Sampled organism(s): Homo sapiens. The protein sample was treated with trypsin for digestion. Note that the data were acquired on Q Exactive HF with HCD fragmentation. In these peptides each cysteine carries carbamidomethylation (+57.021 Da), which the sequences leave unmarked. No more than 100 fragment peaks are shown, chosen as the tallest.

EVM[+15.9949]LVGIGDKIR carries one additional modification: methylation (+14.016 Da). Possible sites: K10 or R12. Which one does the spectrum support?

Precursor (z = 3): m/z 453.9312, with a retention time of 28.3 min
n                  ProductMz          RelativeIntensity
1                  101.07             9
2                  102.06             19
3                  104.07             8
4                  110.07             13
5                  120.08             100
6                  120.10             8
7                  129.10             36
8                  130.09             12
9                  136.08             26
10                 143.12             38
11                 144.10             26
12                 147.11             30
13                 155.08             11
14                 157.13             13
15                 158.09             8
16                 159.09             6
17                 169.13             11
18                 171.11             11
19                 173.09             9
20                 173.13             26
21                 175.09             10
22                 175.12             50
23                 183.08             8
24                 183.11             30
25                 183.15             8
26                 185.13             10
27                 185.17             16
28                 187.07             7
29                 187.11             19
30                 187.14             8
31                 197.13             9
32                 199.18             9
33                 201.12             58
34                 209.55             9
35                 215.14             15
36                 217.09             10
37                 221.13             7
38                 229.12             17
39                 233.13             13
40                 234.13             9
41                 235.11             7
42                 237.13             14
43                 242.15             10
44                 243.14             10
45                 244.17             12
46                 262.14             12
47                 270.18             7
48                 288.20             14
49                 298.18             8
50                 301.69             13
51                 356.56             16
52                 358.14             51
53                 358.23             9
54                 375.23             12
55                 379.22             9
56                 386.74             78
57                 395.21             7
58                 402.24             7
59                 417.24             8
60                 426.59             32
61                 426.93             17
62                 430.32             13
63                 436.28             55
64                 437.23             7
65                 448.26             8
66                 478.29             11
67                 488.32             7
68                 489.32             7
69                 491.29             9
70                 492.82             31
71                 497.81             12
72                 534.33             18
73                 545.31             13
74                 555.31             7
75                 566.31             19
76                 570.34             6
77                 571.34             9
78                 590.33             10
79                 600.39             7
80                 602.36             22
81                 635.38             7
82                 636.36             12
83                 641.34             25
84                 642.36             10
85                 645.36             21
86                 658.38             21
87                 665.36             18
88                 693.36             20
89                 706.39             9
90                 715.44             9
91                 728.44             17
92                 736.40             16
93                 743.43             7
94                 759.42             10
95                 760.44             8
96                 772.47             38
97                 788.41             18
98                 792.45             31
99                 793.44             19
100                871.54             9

The observation of y1 at 175.12 and y2 at 288.20 is consistent with K10 and inconsistent with R12. The site of modification is K10; the peptide is EVM[+15.9949]LVGIGDK[+14.0157]IR.

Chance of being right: 90%
Fragment matches: a1 102.06; y1-NH3 158.09; y1 175.12; a2 201.12; b2 229.12; LVG internal 270.18; y2 288.20; y5^2 301.69; b3-H2O 358.14; y6^2 358.23; y7^2 386.74; y3 430.32; y8^2 436.28; y9^2 492.82; y5 602.36; y6 715.44; y7 772.47; y8 871.54